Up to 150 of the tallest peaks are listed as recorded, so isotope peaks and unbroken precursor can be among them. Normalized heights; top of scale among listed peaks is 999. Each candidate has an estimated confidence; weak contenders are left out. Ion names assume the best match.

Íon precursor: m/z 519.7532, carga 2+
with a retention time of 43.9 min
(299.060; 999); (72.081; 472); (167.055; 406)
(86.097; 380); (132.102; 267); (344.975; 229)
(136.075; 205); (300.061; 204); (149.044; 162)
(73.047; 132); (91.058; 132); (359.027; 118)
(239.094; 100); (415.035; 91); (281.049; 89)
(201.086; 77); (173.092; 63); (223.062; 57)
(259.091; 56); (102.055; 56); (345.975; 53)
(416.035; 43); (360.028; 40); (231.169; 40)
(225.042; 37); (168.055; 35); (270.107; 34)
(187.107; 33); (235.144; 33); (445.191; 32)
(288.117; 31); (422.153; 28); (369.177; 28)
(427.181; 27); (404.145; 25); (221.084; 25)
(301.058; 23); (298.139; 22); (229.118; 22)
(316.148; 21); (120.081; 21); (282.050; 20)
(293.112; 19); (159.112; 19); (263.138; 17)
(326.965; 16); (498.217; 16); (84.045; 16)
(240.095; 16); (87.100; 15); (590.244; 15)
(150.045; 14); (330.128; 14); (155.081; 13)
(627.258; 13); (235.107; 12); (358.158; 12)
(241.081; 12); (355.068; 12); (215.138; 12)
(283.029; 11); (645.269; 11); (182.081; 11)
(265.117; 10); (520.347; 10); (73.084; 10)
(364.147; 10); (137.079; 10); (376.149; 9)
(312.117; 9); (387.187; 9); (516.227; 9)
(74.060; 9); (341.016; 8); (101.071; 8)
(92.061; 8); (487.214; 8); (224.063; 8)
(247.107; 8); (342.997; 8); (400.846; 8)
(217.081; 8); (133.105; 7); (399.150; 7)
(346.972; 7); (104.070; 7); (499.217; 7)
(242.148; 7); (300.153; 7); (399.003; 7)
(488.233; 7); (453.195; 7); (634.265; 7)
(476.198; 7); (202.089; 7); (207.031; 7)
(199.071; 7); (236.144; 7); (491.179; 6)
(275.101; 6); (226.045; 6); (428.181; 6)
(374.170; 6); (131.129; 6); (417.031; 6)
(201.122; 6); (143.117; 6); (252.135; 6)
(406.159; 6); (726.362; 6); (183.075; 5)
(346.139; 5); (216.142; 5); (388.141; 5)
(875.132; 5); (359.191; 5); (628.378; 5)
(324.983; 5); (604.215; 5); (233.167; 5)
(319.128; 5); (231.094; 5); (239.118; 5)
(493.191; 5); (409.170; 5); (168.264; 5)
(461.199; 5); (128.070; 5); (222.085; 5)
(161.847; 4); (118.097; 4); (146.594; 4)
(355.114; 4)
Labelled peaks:
y(1) +L	132.102
y(2) +V	231.169
b(2) +AE	201.086
b(3) +S	288.117
b(4) +V	387.187
b(5) +E	516.227
b(6) +E	645.269
b(2)-H2O	183.075
b(3)-H2O	270.107
b(4)-H2O	369.177
b(5)-H2O	498.217
b(6)-H2O	627.258
a(2)	173.092
a(4)	359.191
a(5)	488.233
internal-ESV-H2O	298.139
internal-ESV	316.148
internal-VEE	358.158
internal-EEY-H2O	404.145
internal-EEY	422.153
internal-ESVE	445.191
immonium V	72.081
immonium E-H2O	84.045
immonium L/I	86.097
immonium E	102.055
immonium Y	136.075
immonium V isotope	73.084
immonium L/I isotope	87.100
y(1) isotope	133.105
immonium Y isotope	137.079
b(2) isotope	202.089
b(5)-H2O isotope	499.217
Likeliest peptide: AESVEEYVL
Estimated probability: 0.98
Not ruled out: none
Theoretical neutral mass: 1037.4917 Da
Share of listed intensity explained: 34%
Protein match: Integrator complex subunit 1 (INTS1, Q8N201)
Protein's organism: Homo sapiens
Observed mass: 1037.492 Da
Order not shown by the fragments: A1-E2

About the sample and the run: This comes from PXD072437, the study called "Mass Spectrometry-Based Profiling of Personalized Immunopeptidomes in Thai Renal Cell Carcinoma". The biological material was derived from Homo sapiens. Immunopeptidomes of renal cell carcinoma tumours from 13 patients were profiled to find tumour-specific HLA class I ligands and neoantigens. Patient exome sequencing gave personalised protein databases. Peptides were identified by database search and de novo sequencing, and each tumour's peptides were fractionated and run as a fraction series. Conditions of this sample: material: kidney tumour tissue; clinical group: renal cell carcinoma; extract: HLA class I immunopeptides (W6/32 immunoprecipitation); fraction: 4. Protease treatment was omitted before the peptides were measured. Instrument = Q Exactive HF.